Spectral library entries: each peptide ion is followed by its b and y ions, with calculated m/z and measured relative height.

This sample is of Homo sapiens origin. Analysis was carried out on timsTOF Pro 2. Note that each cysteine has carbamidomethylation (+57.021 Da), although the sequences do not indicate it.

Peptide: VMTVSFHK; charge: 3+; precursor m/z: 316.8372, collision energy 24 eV
231.116  3784 = b(2)
284.172  5766 = y(2)
425.218  4729 = y(7)^2
431.232  4594 = b(4)
431.240  2746 = y(3)
518.264  9999 = b(5)
518.272  9008 = y(4)
617.341  8110 = y(5)
718.388  8827 = y(6)

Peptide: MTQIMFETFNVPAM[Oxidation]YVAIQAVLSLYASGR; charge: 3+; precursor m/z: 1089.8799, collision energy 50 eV
390.210  7153 = y(4)
474.238  4384 = b(4)
553.273  7924 = y(5)
605.279  8232 = b(5)
666.357  7074 = y(6)
752.347  5000 = b(6)
753.389  9999 = y(7)
805.949  692 = y(15)^2
866.473  6694 = y(8)
881.390  4231 = b(7)
963.511  6694 = y(18)^2
965.541  4614 = y(9)
982.437  3537 = b(8)
1036.579  6078 = y(10)
1164.637  3000 = y(11)
1277.721  5537 = y(12)
1447.827  923 = y(14)

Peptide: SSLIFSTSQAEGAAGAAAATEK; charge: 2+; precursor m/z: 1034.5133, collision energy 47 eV
288.155  3405 = b(3)
377.203  6957 = y(3)
401.239  9999 = b(4)
448.240  6884 = y(4)
519.277  5073 = y(5)
548.308  5288 = b(5)
590.314  9491 = y(6)
635.340  4782 = b(6)
661.352  6230 = y(7)
718.373  8695 = y(8)
736.388  5073 = b(7)
789.410  5073 = y(9)
823.420  3767 = b(8)
860.447  3623 = y(10)
917.469  7607 = y(11)
951.478  6811 = b(9)
1022.515  4782 = b(10)
1046.511  4130 = y(12)
1117.548  3767 = y(13)
1151.558  2319 = b(11)
1208.579  4421 = b(12)
1245.607  3696 = y(14)
1279.616  3188 = b(13)
1332.639  3115 = y(15)
1350.654  7968 = b(14)
1407.675  1666 = b(15)
1433.687  4274 = y(16)
1478.712  5795 = b(16)
1520.719  4274 = y(17)
1549.749  3479 = b(17)

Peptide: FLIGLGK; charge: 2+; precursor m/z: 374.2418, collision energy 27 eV
204.134  6528 = y(2)
317.218  6835 = y(3)
374.240  7548 = y(4)
374.244  9999 = b(3)
487.324  5205 = y(5)
600.408  5205 = y(6)

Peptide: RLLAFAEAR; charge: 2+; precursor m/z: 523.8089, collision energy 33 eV
246.156  8774 = y(2)
383.277  5742 = b(3)
454.314  5224 = b(4)
593.304  2644 = y(5)
601.382  3676 = b(5)
664.341  5869 = y(6)
672.419  4128 = b(6)
777.425  6127 = y(7)
801.462  9999 = b(7)
872.499  5097 = b(8)
890.509  2517 = y(8)

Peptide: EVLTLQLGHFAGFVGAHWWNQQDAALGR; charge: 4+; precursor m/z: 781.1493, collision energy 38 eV
229.118  6332 = b(2)
342.202  5034 = b(3)
486.746  9999 = y(9)^2
487.299  5825 = y(5)
602.326  7050 = y(6)
672.826  4101 = y(11)^2
730.384  6401 = y(7)
756.914  5107 = b(14)^2
805.385  7192 = y(14)^2
820.943  8920 = b(16)^2
858.443  4604 = y(8)
928.453  7123 = y(16)^2
956.964  4748 = y(17)^2
972.486  6762 = y(9)
1066.016  4316 = y(19)^2
1134.546  3957 = y(20)^2
1158.565  3381 = y(10)
1163.057  6259 = y(21)^2
1344.644  3310 = y(11)
1389.183  6332 = b(25)^2
1481.703  4389 = y(12)

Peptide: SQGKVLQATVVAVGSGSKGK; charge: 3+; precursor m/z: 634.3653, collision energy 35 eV
332.229  3444 = y(3)
360.206  6489 = y(8)^2
371.216  9999 = b(7)^2
395.725  8276 = y(9)^2
406.735  3642 = b(8)^2
419.261  5893 = y(4)
445.259  4965 = y(10)^2
457.259  7084 = b(9)^2
476.283  5366 = y(5)
494.793  4965 = y(11)^2
500.283  861 = b(5)
506.793  6025 = b(10)^2
556.327  2517 = b(11)^2
563.315  4899 = y(6)
613.367  5893 = b(6)
620.336  4106 = y(7)
701.407  4504 = y(15)^2
719.405  6157 = y(8)
741.425  9203 = b(7)
750.941  9867 = y(16)^2
790.442  7216 = y(9)
812.462  4040 = b(8)
843.499  7880 = y(18)^2
849.481  6952 = b(18)^2
889.510  7416 = y(10)
913.510  7348 = b(9)
988.579  1390 = y(11)
1012.579  662 = b(10)
1089.626  4370 = y(12)
1111.647  2185 = b(11)
1160.663  2252 = y(13)
1182.684  4768 = b(12)

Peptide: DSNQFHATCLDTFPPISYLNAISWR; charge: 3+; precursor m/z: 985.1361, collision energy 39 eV
361.198  925 = y(2)
448.230  2600 = y(3)
511.775  225 = y(8)^2
561.314  1525 = y(4)
587.751  2125 = b(10)^2
645.264  2425 = b(11)^2
695.788  2500 = b(12)^2
708.885  9999 = y(12)^2
729.295  1225 = b(6)
746.394  500 = y(6)
769.322  2849 = b(13)^2
782.420  2575 = y(13)^2
817.849  2575 = b(14)^2
859.478  3474 = y(7)
1022.542  1625 = y(8)
1061.411  1450 = b(9)
1104.507  2149 = b(19)^2
1109.574  3425 = y(9)
1181.586  2724 = y(20)^2
1197.047  1175 = b(21)^2
1289.521  1125 = b(11)
1319.711  1525 = y(11)
1416.763  725 = y(12)
1537.638  2450 = b(13)
1634.690  1725 = b(14)

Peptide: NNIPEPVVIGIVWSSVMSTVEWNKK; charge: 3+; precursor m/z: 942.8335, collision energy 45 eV
229.093  9320 = b(2)
342.177  5629 = b(3)
389.251  7182 = y(3)
561.784  7280 = y(9)^2
568.273  9999 = b(5)
611.318  6503 = y(10)^2
704.373  2427 = y(5)
764.394  3786 = b(7)
863.462  3884 = b(8)
904.489  4272 = y(7)
982.519  7670 = y(17)^2
1122.561  7865 = y(9)
1130.114  9706 = y(20)^2
1194.635  9125 = y(21)^2
1221.630  5532 = y(10)
1243.162  8642 = y(22)^2
1245.720  6406 = b(12)
1395.694  4465 = y(12)

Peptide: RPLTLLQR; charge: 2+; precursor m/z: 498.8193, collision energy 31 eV
254.161  8827 = b(2)
367.245  8046 = b(3)
416.262  8437 = y(3)
468.293  9999 = b(4)
529.346  4921 = y(4)
581.377  8437 = b(5)
630.393  4609 = y(5)
694.461  8046 = b(6)
743.477  6406 = y(6)
822.520  3359 = b(7)
840.530  9921 = y(7)

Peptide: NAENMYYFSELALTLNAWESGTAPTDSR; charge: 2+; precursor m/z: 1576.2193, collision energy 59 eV
575.278  6825 = y(5)
646.315  4904 = y(6)
723.277  6249 = b(6)
804.385  4231 = y(8)
886.340  9999 = b(7)
891.417  9423 = y(9)
1033.408  5190 = b(8)
1206.539  3557 = y(11)
1433.604  7787 = b(12)